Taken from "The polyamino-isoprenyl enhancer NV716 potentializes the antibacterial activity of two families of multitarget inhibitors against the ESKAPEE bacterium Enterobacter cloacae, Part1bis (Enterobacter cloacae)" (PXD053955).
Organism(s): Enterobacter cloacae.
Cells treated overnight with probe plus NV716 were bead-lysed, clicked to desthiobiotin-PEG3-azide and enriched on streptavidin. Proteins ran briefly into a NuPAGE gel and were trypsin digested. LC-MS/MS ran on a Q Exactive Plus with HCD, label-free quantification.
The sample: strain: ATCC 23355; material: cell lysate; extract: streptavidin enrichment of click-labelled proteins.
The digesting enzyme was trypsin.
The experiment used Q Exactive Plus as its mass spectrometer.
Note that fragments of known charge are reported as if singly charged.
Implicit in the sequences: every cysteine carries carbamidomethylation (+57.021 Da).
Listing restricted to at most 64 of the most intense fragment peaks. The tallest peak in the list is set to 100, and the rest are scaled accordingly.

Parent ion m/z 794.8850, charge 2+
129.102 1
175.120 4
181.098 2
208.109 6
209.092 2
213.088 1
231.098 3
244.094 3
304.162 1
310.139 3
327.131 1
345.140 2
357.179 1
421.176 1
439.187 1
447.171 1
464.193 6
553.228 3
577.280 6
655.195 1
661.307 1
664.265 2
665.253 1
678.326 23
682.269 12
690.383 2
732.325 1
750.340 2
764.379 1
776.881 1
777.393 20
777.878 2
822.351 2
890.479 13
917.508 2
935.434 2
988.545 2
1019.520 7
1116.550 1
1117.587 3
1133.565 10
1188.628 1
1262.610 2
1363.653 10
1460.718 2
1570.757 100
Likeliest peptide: QPTENELVTLCER
Est. probability: 99%
Alternative assignments: none
Modified residues: only the fixed ones; Molecular formula: C65H109N19O25S; Monoisotopic mass: 1587.7563 Da; Share of listed intensity explained: 52%; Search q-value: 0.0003; Source protein: Hydroxyacid dehydrogenase (HWQ14_06310, A0A7H8UBS4); Protein positions: 33-45; Taxon: Enterobacter cloacae; Order not shown by the fragments: none
Ions assigned:
129.102 1 unknown
175.120 4 y1+
181.098 2 unknown
208.109 6 b2-H2O+
209.092 2 b2-NH3+
213.088 1 int(TE-H2O)
231.098 3 int(TE)
244.094 3 int(EN)
304.162 1 y2+
310.139 3 b3-NH3+
327.131 1 int(TEN-H2O)
345.140 2 int(TEN)
357.179 1 int(NEL)
421.176 1 unknown
439.187 1 b4-NH3+
447.171 1 y3-NH3+
464.193 6 y3+
553.228 3 b5-NH3+
577.280 6 y4+
655.195 1 unknown
661.307 1 unknown
664.265 2 unknown
665.253 1 unknown
678.326 23 y5+
682.269 12 b6-NH3+
690.383 2 unknown
732.325 1 unknown
750.340 2 unknown
764.379 1 unknown
776.881 1 unknown
777.393 20 y6+
777.878 2 unknown
822.351 2 unknown
890.479 13 y7+
917.508 2 unknown
935.434 2 unknown
988.545 2 unknown
1019.520 7 y8+
1116.550 1 unknown
1117.587 3 unknown
1133.565 10 y9+
1188.628 1 unknown
1262.610 2 y10+
1363.653 10 y11+
1460.718 2 y12+
1570.757 100 unknown